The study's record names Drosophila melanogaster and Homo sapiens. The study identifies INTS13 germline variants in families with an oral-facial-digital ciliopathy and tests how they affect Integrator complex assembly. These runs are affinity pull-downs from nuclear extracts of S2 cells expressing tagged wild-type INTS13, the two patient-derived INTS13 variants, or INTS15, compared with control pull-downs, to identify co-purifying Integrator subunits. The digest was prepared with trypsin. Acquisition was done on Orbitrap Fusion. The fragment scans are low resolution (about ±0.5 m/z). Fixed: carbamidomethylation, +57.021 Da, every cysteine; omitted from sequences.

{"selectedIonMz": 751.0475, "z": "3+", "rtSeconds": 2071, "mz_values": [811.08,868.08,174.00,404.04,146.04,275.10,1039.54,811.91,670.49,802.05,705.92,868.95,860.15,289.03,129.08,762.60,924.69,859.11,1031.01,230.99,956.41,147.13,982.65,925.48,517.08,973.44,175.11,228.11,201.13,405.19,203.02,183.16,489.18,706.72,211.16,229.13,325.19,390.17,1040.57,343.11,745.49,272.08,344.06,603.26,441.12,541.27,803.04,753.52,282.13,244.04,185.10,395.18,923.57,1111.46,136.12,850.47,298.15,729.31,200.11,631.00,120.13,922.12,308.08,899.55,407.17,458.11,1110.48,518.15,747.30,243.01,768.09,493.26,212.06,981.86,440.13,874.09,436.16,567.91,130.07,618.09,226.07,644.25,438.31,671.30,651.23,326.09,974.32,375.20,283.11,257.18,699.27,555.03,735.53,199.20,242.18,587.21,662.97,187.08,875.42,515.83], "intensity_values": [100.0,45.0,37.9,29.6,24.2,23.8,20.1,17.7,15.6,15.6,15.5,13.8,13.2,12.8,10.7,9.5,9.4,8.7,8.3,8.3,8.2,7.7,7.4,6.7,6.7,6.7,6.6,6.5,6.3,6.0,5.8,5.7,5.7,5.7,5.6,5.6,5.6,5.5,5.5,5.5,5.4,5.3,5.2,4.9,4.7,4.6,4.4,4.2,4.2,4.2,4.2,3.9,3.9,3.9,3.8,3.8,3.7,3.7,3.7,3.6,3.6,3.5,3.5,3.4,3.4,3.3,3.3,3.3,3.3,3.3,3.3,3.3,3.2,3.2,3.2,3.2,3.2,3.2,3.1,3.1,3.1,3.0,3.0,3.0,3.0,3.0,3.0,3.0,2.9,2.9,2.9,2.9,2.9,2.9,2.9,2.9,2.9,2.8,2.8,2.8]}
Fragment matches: {"129.08": "y1-18", "146.04": "a1", "174.00": "b1", "275.10": "y2", "289.03": "b2", "390.17": "y3", "404.04": "b3", "405.19": "b3 isotope", "517.08": "b4", "670.49": "y12^2", "705.92": "y13^2", "729.31": "y6-18", "747.30": "y6", "762.60": "y14^2", "802.05": "y15-18^2", "811.08": "y15^2", "859.11": "y16-18^2", "868.08": "y16^2", "924.69": "y17^2", "956.41": "y8-17", "1031.01": "y19-17^2 or y19-18^2", "1039.54": "y19^2", "1110.48": "y9"}
Peptide candidates:
1. (ac)-MDDLNPLAGTAHLLEEVDKK (very strong)
Calculated mass: 2250.1202 Da
Error: +0.2 ppm
Share of listed intensity explained: 55%
Bond coverage: 12 of 19
Precursor neutral mass: 2250.121 Da
Order not fixed by the main ion series: G9-A11, H12-L14, E15-V17